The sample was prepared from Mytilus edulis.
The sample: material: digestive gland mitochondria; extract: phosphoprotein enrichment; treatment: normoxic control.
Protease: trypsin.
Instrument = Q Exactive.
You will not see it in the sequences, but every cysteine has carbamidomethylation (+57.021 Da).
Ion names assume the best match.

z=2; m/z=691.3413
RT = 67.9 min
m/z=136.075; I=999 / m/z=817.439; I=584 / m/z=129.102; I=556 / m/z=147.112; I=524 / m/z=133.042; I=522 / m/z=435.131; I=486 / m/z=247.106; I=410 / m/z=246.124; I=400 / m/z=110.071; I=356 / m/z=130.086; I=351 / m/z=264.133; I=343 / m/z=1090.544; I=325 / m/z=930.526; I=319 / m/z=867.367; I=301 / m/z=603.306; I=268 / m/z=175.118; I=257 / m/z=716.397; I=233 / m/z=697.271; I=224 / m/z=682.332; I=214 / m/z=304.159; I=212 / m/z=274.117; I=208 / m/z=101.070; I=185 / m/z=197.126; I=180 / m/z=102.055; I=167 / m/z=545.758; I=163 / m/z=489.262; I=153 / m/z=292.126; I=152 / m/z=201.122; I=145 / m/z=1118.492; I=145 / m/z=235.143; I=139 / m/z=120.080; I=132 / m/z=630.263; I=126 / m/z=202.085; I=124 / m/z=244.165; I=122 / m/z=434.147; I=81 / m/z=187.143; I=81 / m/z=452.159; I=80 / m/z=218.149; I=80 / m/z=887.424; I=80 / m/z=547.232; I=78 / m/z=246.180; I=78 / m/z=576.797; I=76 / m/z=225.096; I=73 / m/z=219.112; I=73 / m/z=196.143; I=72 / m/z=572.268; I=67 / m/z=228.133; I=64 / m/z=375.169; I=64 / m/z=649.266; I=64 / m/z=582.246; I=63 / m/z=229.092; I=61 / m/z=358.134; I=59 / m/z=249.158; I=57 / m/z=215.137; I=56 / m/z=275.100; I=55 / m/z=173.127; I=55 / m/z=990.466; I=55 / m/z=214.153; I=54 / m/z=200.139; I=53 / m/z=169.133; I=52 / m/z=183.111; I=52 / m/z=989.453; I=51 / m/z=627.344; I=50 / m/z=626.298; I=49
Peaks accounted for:
ion	m/z
imm. Y	136.075
y7	817.439
y1-H2O	129.102
y1	147.112
imm. C(cam)	133.042
b3-NH3	435.131
y1-NH3	130.086
a2	264.133
y9	1090.544
y8	930.526
y5	603.306
y6	716.397
prec-H2O(2+)	682.332
b2-H2O	274.117
a1	101.070
int(LT-H2O)	197.126
imm. E	102.055
y4	489.262
b2	292.126
b9-H2O	1118.492
b3-H2O	434.147
int(LT-CO)	187.143
b3	452.159
b4-H2O	547.232
y2	246.180
int(LN)	228.133
int(CLT)	375.169
b5-NH3	649.266
int(NN)	229.092
int(NNE)	358.134
int(LT)	215.137
b2-NH3	275.100
int(LN-CO)	200.139
b8-H2O	989.453
What it could be:
1. QYCLTLNNEVK 99%
Modified residues: only the fixed ones
Chemical formula: C59H96N16O20S
Theoretical neutral mass: 1380.6708 Da
Precursor error: -2.0 ppm
Share of listed intensity explained: 66%
Bond coverage: 8 of 10
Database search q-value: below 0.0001
Source protein: PH-4 (MEDL_52365, A0A8S3U984)
Protein positions: 28-38
Protein's organism: Mytilus edulis
Observed mass: 1380.668 Da
Residues whose order the peaks leave open: Q1-Y2, N8-E9